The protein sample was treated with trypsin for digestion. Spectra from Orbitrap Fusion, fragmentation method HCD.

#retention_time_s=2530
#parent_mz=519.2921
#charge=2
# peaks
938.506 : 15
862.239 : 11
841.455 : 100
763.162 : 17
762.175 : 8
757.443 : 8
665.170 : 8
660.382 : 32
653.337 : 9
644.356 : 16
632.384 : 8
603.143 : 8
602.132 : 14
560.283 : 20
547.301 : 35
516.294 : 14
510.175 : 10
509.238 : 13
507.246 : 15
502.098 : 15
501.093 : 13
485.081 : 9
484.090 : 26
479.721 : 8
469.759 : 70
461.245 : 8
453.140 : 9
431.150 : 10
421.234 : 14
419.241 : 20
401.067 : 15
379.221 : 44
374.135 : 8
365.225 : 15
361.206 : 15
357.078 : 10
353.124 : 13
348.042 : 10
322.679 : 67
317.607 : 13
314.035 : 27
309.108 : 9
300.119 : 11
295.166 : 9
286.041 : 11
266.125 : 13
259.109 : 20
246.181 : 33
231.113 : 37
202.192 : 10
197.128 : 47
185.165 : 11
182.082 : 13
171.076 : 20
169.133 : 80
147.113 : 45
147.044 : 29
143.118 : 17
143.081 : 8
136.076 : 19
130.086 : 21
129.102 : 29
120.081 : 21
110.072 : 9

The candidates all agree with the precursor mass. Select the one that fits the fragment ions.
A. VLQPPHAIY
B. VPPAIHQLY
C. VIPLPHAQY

Option B. Matched b and y ions: 4 for A, 8 for B and 3 for C.

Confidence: near certain
Peak annotations:
- y1, 182.082
- y2, 295.166
- y4, 560.283
- y7, 841.455
- y7²⁺, 421.234
- y8, 938.506
- y8²⁺, 469.759
- b2, 197.128
- y8-NH3²⁺, 461.245
- a2, 169.133
- internal-PAIH, 419.241
- internal-PPAIH, 516.294
- internal-PAIHQ, 547.301
- internal-PPAIHQ, 644.356
- internal-PAIHQL, 660.382
- Imm-H, 110.072
- Imm-Y, 136.076